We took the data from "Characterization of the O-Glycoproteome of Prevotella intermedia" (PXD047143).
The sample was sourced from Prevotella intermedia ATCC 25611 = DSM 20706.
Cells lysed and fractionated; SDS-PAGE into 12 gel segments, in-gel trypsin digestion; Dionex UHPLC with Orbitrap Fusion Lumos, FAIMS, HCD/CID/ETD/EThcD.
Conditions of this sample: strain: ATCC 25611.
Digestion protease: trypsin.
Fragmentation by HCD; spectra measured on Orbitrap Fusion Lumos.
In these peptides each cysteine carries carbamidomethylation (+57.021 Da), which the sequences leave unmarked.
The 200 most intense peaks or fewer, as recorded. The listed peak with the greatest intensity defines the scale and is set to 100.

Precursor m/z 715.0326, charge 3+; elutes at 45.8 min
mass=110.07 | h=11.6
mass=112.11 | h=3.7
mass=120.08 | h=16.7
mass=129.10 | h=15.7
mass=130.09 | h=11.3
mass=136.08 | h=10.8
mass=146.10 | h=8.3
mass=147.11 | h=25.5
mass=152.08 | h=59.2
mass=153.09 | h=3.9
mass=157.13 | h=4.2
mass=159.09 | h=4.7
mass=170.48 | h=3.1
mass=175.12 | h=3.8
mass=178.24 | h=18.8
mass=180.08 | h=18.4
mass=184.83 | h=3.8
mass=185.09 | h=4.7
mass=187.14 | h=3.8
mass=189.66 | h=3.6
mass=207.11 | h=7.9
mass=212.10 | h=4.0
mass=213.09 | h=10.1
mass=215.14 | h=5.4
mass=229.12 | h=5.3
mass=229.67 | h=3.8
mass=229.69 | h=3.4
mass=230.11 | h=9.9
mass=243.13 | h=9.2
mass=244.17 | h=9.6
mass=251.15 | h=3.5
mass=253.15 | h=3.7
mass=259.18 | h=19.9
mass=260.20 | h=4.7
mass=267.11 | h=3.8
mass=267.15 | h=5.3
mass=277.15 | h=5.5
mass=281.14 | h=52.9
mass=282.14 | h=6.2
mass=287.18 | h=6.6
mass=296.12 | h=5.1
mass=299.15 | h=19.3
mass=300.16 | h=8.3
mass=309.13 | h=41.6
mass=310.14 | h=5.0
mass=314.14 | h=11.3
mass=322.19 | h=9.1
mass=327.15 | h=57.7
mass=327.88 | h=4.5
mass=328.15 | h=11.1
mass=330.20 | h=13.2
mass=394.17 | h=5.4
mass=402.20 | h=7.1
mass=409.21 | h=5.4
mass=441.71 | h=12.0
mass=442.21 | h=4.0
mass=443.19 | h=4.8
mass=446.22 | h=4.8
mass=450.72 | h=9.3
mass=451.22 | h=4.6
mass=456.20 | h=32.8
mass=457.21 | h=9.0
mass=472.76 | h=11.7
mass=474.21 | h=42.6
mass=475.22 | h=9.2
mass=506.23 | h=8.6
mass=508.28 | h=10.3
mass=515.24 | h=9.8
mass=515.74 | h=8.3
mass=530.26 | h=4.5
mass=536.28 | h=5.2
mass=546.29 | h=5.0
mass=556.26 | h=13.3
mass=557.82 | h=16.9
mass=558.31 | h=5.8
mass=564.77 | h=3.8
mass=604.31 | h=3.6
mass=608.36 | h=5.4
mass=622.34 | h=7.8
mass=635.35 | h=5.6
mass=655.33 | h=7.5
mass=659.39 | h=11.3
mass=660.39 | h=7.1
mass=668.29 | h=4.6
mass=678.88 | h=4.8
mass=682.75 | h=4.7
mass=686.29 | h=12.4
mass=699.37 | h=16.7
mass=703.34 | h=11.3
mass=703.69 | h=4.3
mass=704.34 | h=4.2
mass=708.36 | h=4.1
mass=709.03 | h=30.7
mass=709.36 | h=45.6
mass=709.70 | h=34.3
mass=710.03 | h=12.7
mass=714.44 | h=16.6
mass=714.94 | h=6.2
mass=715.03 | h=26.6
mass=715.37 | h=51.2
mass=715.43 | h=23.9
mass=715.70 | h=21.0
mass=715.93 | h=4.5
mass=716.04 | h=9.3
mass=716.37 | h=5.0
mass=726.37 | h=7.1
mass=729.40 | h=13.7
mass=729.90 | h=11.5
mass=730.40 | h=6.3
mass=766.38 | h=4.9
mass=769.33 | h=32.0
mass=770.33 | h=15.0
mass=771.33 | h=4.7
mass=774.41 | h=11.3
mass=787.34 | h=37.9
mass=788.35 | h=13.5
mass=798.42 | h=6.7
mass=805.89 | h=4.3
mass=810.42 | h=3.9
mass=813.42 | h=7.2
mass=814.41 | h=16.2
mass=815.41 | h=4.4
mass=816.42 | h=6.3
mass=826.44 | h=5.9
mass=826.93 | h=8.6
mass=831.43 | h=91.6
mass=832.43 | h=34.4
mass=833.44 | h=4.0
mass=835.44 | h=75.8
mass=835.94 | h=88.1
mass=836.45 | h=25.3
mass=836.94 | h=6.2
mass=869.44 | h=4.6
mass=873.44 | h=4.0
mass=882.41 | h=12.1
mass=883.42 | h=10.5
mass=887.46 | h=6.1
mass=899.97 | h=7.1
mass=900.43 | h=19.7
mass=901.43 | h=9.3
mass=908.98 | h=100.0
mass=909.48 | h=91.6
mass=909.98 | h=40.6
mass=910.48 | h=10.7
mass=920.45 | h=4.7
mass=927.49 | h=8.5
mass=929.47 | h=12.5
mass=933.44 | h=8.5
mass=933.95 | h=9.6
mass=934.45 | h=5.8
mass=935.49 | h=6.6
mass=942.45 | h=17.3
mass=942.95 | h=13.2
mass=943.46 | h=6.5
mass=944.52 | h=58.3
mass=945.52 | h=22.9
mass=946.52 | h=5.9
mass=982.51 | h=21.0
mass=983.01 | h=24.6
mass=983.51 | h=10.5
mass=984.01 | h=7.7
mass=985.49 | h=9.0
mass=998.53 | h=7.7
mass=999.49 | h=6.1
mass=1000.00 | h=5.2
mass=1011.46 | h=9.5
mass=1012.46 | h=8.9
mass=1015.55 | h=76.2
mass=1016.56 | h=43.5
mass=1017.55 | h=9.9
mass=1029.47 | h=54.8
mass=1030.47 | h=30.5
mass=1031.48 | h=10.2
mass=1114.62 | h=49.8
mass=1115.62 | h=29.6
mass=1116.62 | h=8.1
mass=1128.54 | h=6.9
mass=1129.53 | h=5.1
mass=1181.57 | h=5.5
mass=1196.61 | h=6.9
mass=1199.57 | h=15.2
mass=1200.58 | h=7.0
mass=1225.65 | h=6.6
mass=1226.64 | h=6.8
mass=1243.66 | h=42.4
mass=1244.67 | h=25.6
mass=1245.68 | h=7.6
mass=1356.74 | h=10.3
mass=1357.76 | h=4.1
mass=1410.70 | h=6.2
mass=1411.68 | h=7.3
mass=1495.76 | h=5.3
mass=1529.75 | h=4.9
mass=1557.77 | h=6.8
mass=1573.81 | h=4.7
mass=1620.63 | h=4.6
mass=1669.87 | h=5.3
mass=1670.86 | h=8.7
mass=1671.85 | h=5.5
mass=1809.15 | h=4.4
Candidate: (+42.01)-HFFPDTIEVAIGDRENIK
P(correct): 0.75
Observed mass: 2142.076 Da
Peak identities:
908.98 → y16++
831.43 → y7
909.48 → y16++ iso1
835.94 → y15++ iso1
1015.55 → y9
835.44 → y15++
152.08 → a1
944.52 → y8
327.15 → b2
1029.47 → b8
715.37 → parent+++ iso1
1114.62 → y10
709.36 → parent-NH3+++
1016.56 → y9 iso1
474.21 → b3
1243.66 → y11
309.13 → b2-H2O
909.98 → y16++ iso2
787.34 → b6
832.43 → y7 iso1
709.70 → parent-NH3+++ iso1
456.20 → b3-H2O
769.33 → b6-H2O
709.03 → parent-H2O+++
1030.47 → b8 iso1
1115.62 → y10 iso1
715.03 → parent+++
1244.67 → y11 iso1
147.11 → y1
836.45 → y15++ iso2
983.01 → y17++ iso1
945.52 → y8 iso1
715.70 → parent+++ iso2
982.51 → y17++
900.43 → b7
299.15 → a2
180.08 → b1
942.45 → b16++
557.82 → y10++
120.08 → imm(F)
814.41 → y7-NH3
129.10 → y1-H2O
1199.57 → b10
770.33 → b6-H2O iso1
729.40 → y13++
788.35 → b6 iso1
556.26 → int(PDTIE)
942.95 → b16++ iso1
330.20 → y5++
710.03 → parent-NH3+++ iso2
686.29 → b5
882.41 → b7-H2O
441.71 → b7-H2O++
472.76 → y8++
110.07 → imm(H)
729.90 → y13++ iso1
314.14 → int(PDT)
774.41 → y6
130.09 → y1-NH3
659.39 → y5
328.15 → b2 iso1
910.48 → y16++ iso3
883.42 → b7-H2O iso1
983.51 → y17++ iso2
508.28 → y9++
1356.74 → y12
1031.48 → b8 iso2
213.09 → int(PD)
1017.55 → y9 iso2
515.24 → b8++
933.95 → b16-H2O++ iso1
1011.46 → b8-H2O
716.04 → parent+++ iso3
450.72 → b7++
901.43 → b7 iso1
475.22 → b3 iso1
243.13 → int(IE)
457.21 → b3-H2O iso1
1012.46 → b8-H2O iso1
826.93 → y15-NH3++
506.23 → b8-H2O++
933.44 → b16-H2O++
927.49 → y8-NH3
515.74 → b8++ iso1
300.16 → int(EVA)
1116.62 → y10 iso2
622.34 → y11++
998.53 → y9-NH3
984.01 → y17++ iso3
1245.68 → y11 iso2
655.33 → int(PDTIEV)
813.42 → y7-H2O
660.39 → y5 iso1
899.97 → y16-H2O++
1200.58 → b10 iso1
1128.54 → b9
1226.64 → y11-NH3
1225.65 → y11-H2O
943.46 → b16++ iso2
730.40 → y13++ iso2
836.94 → y15++ iso3
282.14 → int(EVA-H2O)
826.44 → y15-H2O++
946.52 → y8 iso2
934.45 → b16-H2O++ iso2
558.31 → y10++ iso1
1181.57 → b10-H2O
215.14 → int(TI)
394.17 → b6++
1669.87 → y15
229.12 → int(EV)
296.12 → int(PDT-H2O)
310.14 → b2-H2O iso1
446.22 → a3
678.88 → y12++
185.09 → int(PD-CO)
771.33 → b6-H2O iso2
260.20 → y2
451.22 → b7++ iso1
668.29 → b5-H2O
815.41 → y7-NH3 iso1
1357.76 → y12 iso1
833.44 → y7 iso2
442.21 → b7-H2O++ iso1
153.09 → a1 iso1
187.14 → int(TI-CO)
564.77 → b9++